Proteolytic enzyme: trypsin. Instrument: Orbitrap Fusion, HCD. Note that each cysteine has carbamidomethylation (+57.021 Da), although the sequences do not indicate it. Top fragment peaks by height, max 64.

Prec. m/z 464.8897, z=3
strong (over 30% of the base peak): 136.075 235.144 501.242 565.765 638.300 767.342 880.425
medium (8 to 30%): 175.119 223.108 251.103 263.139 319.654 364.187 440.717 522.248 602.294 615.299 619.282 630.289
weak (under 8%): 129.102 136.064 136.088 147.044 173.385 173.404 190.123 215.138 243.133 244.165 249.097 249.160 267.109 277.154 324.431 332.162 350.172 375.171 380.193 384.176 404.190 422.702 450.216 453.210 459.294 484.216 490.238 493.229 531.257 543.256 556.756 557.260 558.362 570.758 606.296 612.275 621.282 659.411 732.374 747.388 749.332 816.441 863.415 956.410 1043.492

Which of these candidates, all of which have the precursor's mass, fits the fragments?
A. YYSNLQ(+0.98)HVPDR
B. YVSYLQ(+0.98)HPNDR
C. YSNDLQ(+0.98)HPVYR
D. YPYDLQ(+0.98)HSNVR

YVSYLQ(+0.98)HPNDR, candidate B. Matched fragment ions of the b and y series: 2 for A, 15 for B, 4 for C and 2 for D.

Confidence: 0.99
Assigned peaks:
m/z 136.075: immonium Y
m/z 175.119: y1
m/z 215.138: int LQ(+0.98)-28
m/z 223.108: int SY-28
m/z 235.144: a2
m/z 243.133: int LQ(+0.98)
m/z 249.160: int YL-28
m/z 251.103: int SY
m/z 263.139: b2
m/z 267.109: int Q(+0.98)H
m/z 277.154: int YL
m/z 319.654: y5^2+
m/z 332.162: b3-18
m/z 350.172: b3
m/z 364.187: int SYL
m/z 375.171: y6-18^2+
m/z 380.193: int LQ(+0.98)H
m/z 384.176: y6^2+
m/z 404.190: y3
m/z 440.717: y7^2+
m/z 484.216: y4-17
m/z 493.229: int SYLQ(+0.98)
m/z 501.242: y4
m/z 522.248: y8^2+
m/z 543.256: b9-18^2+
m/z 556.756: y9-18^2+
m/z 557.260: y9-18^2+ isotope
m/z 565.765: y9^2+
m/z 606.296: y10-18^2+
m/z 615.299: y10^2+
m/z 638.300: y5
m/z 749.332: y6-18
m/z 767.342: y6
m/z 880.425: y7
m/z 1043.492: y8